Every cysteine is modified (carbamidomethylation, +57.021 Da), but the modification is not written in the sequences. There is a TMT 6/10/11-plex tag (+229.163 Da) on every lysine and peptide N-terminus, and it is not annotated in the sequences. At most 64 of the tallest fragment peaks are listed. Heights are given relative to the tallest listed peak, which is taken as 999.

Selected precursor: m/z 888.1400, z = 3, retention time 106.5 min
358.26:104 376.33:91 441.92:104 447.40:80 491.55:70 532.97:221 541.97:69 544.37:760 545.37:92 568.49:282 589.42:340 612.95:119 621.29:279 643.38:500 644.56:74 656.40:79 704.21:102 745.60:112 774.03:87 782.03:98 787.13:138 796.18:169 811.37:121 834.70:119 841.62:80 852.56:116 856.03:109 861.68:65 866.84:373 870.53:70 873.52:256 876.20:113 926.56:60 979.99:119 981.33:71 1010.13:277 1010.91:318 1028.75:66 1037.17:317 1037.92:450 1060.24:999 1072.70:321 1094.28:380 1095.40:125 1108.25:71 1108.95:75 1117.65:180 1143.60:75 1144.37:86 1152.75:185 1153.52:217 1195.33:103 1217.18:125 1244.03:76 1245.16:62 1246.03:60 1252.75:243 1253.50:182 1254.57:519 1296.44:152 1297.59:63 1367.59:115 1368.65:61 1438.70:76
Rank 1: QADVPAAVTAAAATTPAAEDAAAK with a sodium ion in place of a proton (+21.982 Da) (unlocalised)
Confidence: fairly high
Protein: Neuromodulin (GAP43, P17677); Residues: 167-190; Taxon: Homo sapiens
Identified fragments: 1060.24 (y21++); 544.37 (b3); 643.38 (b4); 1037.92 (b20++); 1094.28 (y9); 589.42 (y4); 1072.70 (b21++); 1010.91 (y20++); 1153.52 (b10); 1117.65 (y22++); 1296.44 (y11); 1095.40 (y9 13C); 811.37 (b6); 612.95 (b11++); 979.99 (b19++); 1367.59 (y12); 441.92 (b7++); 358.26 (b1 or y1-H2O); 1195.33 (y10); 704.21 (y5); 782.03 (y15-H2O++); 545.37 (b3 13C); 376.33 (y1); 1144.37 (b23++ or y23-H2O++); 841.62 (y16++); 447.40 (y2); 1438.70 (y13); 644.56 (b4 13C); 981.33 (b8); 1028.75 (b20-H2O++); 1297.59 (y11 13C); 1368.65 (y12 13C)

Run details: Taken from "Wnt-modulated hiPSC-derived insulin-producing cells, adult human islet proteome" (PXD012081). In terms of species, the sample is from Homo sapiens. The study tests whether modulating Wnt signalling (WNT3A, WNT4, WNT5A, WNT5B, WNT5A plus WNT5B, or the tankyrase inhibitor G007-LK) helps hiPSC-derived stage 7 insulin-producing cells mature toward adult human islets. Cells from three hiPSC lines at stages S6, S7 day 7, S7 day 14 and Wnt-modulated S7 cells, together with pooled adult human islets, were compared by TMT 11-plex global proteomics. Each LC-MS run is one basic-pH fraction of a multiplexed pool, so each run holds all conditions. Sample conditions: run type: fraction series; material: hiPSC-derived pancreatic endocrine cells and adult pancreatic islets (mixed in TMT pool); extract: basic pH reversed-phase peptide fraction. Digestion was done with trypsin. The peptide ions were fragmented by CID; the mass spectrometer was Orbitrap Fusion. The fragment scans are low resolution (about ±0.5 m/z).